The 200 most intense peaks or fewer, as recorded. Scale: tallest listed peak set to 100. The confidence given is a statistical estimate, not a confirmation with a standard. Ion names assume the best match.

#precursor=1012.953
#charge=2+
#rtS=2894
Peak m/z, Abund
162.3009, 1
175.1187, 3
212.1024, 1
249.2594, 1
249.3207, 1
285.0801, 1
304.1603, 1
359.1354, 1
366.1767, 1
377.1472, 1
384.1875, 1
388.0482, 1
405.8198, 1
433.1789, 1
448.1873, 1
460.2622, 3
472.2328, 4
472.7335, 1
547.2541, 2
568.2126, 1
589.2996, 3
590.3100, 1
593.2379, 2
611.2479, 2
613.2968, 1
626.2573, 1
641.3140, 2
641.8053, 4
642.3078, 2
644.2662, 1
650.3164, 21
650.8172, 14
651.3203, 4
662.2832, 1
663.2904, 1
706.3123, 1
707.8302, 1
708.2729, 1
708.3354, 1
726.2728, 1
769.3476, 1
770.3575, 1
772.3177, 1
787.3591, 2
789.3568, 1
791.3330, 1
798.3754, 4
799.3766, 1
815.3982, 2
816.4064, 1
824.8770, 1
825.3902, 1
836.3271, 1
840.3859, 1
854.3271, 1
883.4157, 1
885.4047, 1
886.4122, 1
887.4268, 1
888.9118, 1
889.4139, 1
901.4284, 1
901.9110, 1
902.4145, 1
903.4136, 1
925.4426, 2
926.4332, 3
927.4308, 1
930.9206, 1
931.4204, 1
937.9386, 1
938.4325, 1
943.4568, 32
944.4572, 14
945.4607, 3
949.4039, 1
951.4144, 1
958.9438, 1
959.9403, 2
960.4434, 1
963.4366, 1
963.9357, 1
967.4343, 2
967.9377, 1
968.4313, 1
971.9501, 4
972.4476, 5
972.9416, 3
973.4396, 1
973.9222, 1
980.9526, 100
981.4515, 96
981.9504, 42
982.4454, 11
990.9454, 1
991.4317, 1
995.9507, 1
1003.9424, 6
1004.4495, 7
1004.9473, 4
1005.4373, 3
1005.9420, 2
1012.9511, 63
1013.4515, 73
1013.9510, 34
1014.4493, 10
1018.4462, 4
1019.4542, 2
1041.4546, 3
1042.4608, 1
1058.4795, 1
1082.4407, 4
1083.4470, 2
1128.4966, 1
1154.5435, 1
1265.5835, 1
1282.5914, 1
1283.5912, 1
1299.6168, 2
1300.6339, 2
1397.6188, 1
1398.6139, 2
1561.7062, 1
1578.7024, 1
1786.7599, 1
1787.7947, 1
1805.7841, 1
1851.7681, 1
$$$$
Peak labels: 175.1187 [y1 +R], 304.1603 [y2 +E], 460.2622 [y3 +R], 589.2996 [y4 +E], 815.3982 [y6 +PE], 943.4568 [y8 +GA], 1058.4795 [y9 +D], 1299.6168 [y11 +QI], 650.3164 [y11²⁺], 707.8302 [y12²⁺ +D], 789.3568 [y13²⁺ +Y], 824.8770 [y14²⁺ +A], 377.1472 [b4], 448.1873 [b5 +A], 611.2479 [b6 +Y], 726.2728 [b7 +D], 854.3271 [b8 +Q], 1082.4407 [b10 +ID], 798.3754 [y6-NH3], 925.4426 [y8-H2O], 926.4332 [y8-NH3], 1041.4546 [y9-NH3], 1154.5435 [y10-NH3], 1282.5914 [y11-NH3], 641.3140 [y11-H2O²⁺], 641.8053 [y11-NH3²⁺], 1397.6188 [y12-NH3], 212.1024 [b3-H2O], 359.1354 [b4-H2O], 384.1875 [b5-CH4SO], 593.2379 [b6-H2O], 708.2729 [b7-H2O], 836.3271 [b8-H2O], 903.4136 [b9-CH4SO], 949.4039 [b9-H2O], 1018.4462 [b10-CH4SO], 980.9526 [prec-CH4SO²⁺], 1003.9424 [prec-H2O²⁺], 1012.9511 [prec²⁺], 642.3078 [y11-NH3²⁺ iso1], 650.8172 [y11²⁺ iso1], 651.3203 [y11²⁺ iso2], 708.3354 [y12²⁺ iso1], 799.3766 [y6-NH3 iso1], 816.4064 [y6 iso1], 927.4308 [y8-NH3 iso1], 944.4572 [y8 iso1], 945.4607 [y8 iso2], 981.4515 [prec-CH4SO²⁺ iso1], 981.9504 [prec-CH4SO²⁺ iso2], 982.4454 [prec-CH4SO²⁺ iso3], 1004.4495 [prec-H2O²⁺ iso1], 1004.9473 [prec-H2O²⁺ iso2], 1013.4515 [prec²⁺ iso1], 1013.9510 [prec²⁺ iso2], 1014.4493 [prec²⁺ iso3], 1019.4542 [b10-CH4SO iso1], 1042.4608 [y9-NH3 iso1], 1083.4470 [b10 iso1], 1283.5912 [y11-NH3 iso1], 1398.6139 [y12-NH3 iso1]
Best candidate: GTAM[Oxidation]AYDQIDGAPEERER
Probability correct: 0.99
Modified residues: oxidation on M4
Molecular formula: C82H129N25O33S
Calculated monoisotopic mass: 2023.8905 Da
Backbone bonds with an ion: 12 of 17
Species: Bacillus atrophaeus
Precursor neutral mass: 2023.891 Da
Residues whose order the peaks leave open: G1-M4, G11-A12, P13-E14

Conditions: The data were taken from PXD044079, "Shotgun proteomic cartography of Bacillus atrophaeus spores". The material is from Bacillus atrophaeus ATCC 9372. Sample details: strain: ATCC 9372; material: spores; extract: SDS-PAGE single band, trypsin digest. The digestion used trypsin. The instrument in this experiment was Q Exactive HF.